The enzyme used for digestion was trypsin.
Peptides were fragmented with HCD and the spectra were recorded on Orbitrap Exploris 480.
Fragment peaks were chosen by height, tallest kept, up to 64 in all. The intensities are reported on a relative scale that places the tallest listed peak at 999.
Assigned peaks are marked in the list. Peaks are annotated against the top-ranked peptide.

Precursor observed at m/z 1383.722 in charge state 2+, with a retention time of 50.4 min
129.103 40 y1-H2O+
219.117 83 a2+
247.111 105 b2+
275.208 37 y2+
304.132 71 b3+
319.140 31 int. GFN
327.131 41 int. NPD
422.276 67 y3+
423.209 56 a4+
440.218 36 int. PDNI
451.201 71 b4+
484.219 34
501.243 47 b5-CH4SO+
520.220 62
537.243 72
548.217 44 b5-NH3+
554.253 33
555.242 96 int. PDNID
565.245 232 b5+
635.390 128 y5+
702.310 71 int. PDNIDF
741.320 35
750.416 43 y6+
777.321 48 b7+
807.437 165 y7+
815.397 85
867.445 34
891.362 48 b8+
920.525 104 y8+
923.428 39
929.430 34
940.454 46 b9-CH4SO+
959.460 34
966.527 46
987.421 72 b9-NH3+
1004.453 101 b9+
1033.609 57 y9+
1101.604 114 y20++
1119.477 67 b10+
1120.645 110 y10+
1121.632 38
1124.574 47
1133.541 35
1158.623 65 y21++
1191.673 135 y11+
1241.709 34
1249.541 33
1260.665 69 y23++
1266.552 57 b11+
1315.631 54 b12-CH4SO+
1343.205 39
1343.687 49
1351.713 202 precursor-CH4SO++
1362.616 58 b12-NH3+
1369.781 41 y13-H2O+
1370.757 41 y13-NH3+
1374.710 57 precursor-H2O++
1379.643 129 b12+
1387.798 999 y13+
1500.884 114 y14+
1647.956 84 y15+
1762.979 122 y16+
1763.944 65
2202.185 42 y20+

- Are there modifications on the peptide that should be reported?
  Yes, the following: oxidation on M1.

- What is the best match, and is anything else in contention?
  M(+15.99)VGFNPDNIDFIPVASLLGDNVFKK (secure)

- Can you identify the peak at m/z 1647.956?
  Ion y15+ is the peak at m/z 1647.956: the last 15 residues (FIPVASLLGDNVFKK), charge 1+.

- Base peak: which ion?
  m/z 1387.798, ion y13+, the last 13 residues (PVASLLGDNVFKK), charge 1+.

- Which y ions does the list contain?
  y2, y3, y5, y6, y7, y8, y9, y10, y11, y13, y14, y15, y16, y20, y21 and y23.